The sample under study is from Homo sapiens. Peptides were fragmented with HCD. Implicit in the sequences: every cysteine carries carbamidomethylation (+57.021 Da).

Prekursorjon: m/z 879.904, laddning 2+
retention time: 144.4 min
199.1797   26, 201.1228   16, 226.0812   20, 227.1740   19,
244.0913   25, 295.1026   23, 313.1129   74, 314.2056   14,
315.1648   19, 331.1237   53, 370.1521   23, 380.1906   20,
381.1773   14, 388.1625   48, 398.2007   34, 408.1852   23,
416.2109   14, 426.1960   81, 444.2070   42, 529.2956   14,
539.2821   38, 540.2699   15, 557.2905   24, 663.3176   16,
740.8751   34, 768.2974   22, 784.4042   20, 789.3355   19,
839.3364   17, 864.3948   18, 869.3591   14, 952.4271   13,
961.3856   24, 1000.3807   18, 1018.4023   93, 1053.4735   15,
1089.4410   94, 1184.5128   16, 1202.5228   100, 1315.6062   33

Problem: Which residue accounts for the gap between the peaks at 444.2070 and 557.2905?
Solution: Here the gap is 113.0835, a match for leucine or isoleucine (L/I) with its residue mass of 113.0841.

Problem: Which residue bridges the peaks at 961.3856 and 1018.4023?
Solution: Gap 57.0167: glycine (G), residue mass 57.0215.

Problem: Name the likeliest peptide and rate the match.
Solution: ENSLILAGGDCQLHTM (prob. 90%)

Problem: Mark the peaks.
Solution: 1202.5228 -> y11, 1089.4410 -> y10, 1018.4023 -> y9, 426.1960 -> b4-H2O, 313.1129 -> b3-H2O, 331.1237 -> b3, 388.1625 -> y3, 444.2070 -> b4, 539.2821 -> b5-H2O, 1315.6062 -> y12, 199.1797 -> int(LI-CO), 244.0913 -> b2, 961.3856 -> y8, 557.2905 -> b5, 370.1521 -> y3-H2O, 226.0812 -> b2-H2O, 227.1740 -> int(LI), 789.3355 -> y6, 315.1648 -> int(NSL), 201.1228 -> int(SL), 1184.5128 -> y11-H2O, 416.2109 -> a4, 314.2056 -> int(SLI), 529.2956 -> a5

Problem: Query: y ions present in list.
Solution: y3, y6, y8, y9, y10, y11 and y12.

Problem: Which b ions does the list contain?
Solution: b2, b3, b4 and b5.